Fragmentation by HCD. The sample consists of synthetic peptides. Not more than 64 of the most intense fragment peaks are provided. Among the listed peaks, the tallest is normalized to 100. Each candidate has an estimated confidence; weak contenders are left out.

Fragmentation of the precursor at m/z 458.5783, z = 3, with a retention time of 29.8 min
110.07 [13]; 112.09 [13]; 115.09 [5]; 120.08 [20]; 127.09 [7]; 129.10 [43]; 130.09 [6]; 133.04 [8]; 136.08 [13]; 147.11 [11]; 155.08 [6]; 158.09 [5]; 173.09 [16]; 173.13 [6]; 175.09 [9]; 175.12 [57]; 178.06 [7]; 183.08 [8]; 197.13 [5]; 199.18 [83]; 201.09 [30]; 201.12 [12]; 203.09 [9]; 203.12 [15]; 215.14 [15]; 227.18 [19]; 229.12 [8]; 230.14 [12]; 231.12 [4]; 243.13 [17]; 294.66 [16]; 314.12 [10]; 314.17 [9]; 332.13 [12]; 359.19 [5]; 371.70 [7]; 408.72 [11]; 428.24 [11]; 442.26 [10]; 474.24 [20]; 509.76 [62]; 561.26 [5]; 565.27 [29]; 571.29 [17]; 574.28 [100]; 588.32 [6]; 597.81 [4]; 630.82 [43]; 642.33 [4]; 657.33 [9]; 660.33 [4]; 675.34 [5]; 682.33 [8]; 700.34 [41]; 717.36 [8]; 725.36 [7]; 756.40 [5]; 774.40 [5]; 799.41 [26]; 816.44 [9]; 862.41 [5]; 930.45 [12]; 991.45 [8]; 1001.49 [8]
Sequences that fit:
- LLEAMVEEQRR 99%
Modifications: none
Molecular formula: C57H100N18O19S
Mass error: -0.2 ppm
Bonds covered: 9 of 10
Precursor neutral mass: 1372.713 Da
Stretches of unproven order: Q9-R10
Peaks accounted for:
y9²⁺ 574.28
a2 199.18
y8²⁺ 509.76
y1 175.12
y10²⁺ 630.82
y5-NH3 700.34
internal EA 201.09
y9-H2O²⁺ 565.27
y6-NH3 799.41
y7²⁺ 474.24
b2 227.18
y4-NH3 571.29
internal LE 243.13
internal EA-CO 173.09
y4²⁺ 294.66
internal LE-CO 215.14
internal MV-CO 203.12
Imm-R-NH3 112.09
internal EAM 332.13
y3²⁺ 230.14
internal VE-CO 201.12
y7-NH3 930.45
y6²⁺ 408.72
internal EAM-H2O 314.12
y3-NH3 442.26
internal AM 203.09
internal EA-H2O 183.08
y8-NH3 1001.49
internal VE 229.12
y5 717.36
y4 588.32
y1-NH3 158.09
y5²⁺ 359.19
internal MV 231.12